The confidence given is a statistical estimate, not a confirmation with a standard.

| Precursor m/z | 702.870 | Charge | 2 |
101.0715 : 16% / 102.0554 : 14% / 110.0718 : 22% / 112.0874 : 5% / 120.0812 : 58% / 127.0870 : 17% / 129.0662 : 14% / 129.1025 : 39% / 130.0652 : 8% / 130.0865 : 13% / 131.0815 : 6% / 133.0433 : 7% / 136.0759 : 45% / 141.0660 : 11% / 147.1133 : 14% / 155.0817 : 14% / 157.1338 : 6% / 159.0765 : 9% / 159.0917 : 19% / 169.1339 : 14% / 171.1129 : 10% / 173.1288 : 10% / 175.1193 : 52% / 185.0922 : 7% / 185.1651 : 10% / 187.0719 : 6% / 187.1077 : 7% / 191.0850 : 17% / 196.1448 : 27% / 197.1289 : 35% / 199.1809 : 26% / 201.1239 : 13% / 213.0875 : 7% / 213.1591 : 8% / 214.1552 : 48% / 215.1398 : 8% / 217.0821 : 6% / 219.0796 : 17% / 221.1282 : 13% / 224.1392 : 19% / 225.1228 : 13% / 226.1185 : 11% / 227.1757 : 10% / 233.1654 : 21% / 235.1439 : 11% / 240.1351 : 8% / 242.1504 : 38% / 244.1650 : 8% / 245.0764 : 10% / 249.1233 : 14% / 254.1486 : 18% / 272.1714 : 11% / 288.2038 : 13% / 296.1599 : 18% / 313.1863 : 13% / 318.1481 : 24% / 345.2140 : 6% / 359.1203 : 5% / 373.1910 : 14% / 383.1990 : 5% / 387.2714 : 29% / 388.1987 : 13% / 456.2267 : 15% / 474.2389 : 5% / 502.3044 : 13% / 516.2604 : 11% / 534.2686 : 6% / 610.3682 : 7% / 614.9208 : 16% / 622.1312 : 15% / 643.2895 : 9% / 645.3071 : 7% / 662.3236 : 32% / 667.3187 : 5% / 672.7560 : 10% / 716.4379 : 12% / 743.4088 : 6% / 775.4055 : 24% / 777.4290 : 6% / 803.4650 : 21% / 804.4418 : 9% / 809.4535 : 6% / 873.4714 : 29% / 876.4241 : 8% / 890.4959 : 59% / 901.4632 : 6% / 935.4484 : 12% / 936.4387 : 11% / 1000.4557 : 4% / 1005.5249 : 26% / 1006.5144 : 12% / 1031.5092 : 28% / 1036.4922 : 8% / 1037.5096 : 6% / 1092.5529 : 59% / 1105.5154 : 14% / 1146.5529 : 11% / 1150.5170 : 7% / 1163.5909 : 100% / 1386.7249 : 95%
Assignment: QLASDSSTLDVLR
Estimated confidence: very strong, 99%
Other possibilities: none close
PTMs: none
Formula: C58H101N17O23
Calculated mass: 1403.7256 Da
Bond coverage: 10 of 12
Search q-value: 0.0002
Taxon: Trypanosoma brucei
Neutral mass: 1403.725 Da
Order not shown by the fragments: Q1-L2, T8-L9
Marked peaks:
175.1193	y1+
288.2038	y2+
387.2714	y3+
502.3044	y4+
716.4379	y6+
803.4650	y7+
890.4959	y8+
1005.5249	y9+
1092.5529	y10+
1163.5909	y11+
242.1504	b2+
313.1863	b3+
873.4714	y8-NH3+
224.1392	b2-H2O+
225.1228	b2-NH3+
296.1599	b3-NH3+
1000.4557	b10-H2O+
101.0715	a1+
214.1552	a2+
112.0874	imm R-NH3

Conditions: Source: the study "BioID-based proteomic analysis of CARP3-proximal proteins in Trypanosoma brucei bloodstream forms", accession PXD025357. The specimen is from Trypanosoma brucei. Digestion was done with trypsin. Acquisition was done on Q Exactive. Multiply charged fragments may be listed at their singly charged m/z, since the data were charge-deconvoluted.